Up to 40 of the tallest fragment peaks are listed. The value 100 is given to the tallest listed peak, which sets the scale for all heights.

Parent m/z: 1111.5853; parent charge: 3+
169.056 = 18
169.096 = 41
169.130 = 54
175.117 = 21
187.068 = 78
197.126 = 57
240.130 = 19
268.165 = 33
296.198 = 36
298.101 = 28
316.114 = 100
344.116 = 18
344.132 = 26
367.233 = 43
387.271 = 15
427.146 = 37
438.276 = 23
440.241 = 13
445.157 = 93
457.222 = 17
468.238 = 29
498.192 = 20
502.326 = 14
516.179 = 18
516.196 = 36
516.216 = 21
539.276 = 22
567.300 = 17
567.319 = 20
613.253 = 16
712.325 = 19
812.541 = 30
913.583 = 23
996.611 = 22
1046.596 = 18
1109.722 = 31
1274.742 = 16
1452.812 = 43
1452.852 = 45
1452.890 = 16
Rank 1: [Acetyl]-SGEEAPVVAAEPVAPAIGEPMDIM[Oxidation]TALQLVLR
Estimated confidence: 60%
Next best: [Acetyl]-SGEEAPVVAAEPVAPAIGEPM[Oxidation]DIMTALQLVLR - 30%
The doubt is over which residue is modified.
Species: Arachis hypogaea | Precursor neutral mass: 3331.734 Da
Explained peaks, taking the likeliest candidate:
169.056 = 18 "none"
169.096 = 41 "AP internal"
169.130 = 54 "none"
175.117 = 21 "y1"
187.068 = 78 "b2"
197.126 = 57 "none"
240.130 = 19 "none"
268.165 = 33 "APV internal"
296.198 = 36 "PVV internal"
298.101 = 28 "b3-H2O"
316.114 = 100 "b3"
344.116 = 18 "none"
344.132 = 26 "none"
367.233 = 43 "APVV internal"
387.271 = 15 "y3"
427.146 = 37 "b4-H2O"
438.276 = 23 "none"
440.241 = 13 "none"
445.157 = 93 "b4"
457.222 = 17 "none"
468.238 = 29 "none"
498.192 = 20 "b5-H2O"
502.326 = 14 "none"
516.179 = 18 "none"
516.196 = 36 "b5"
516.216 = 21 "none"
539.276 = 22 "none"
567.300 = 17 "none"
567.319 = 20 "none"
613.253 = 16 "b6"
712.325 = 19 "b7"
812.541 = 30 "y7"
913.583 = 23 "y8"
996.611 = 22 "none"
1046.596 = 18 "none"
1109.722 = 31 "none"
1274.742 = 16 "none"
1452.812 = 43 "none"
1452.852 = 45 "none"
1452.890 = 16 "none"

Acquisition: Source species: Arachis hypogaea. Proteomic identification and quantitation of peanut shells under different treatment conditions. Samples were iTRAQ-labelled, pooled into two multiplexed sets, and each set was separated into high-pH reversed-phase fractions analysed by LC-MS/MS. The sample: run type: fraction series; material: shell; extract: high-pH reversed-phase peptide fraction; itraq channels: mixed treatment conditions. enzyme=trypsin. The data come from TripleTOF 5600.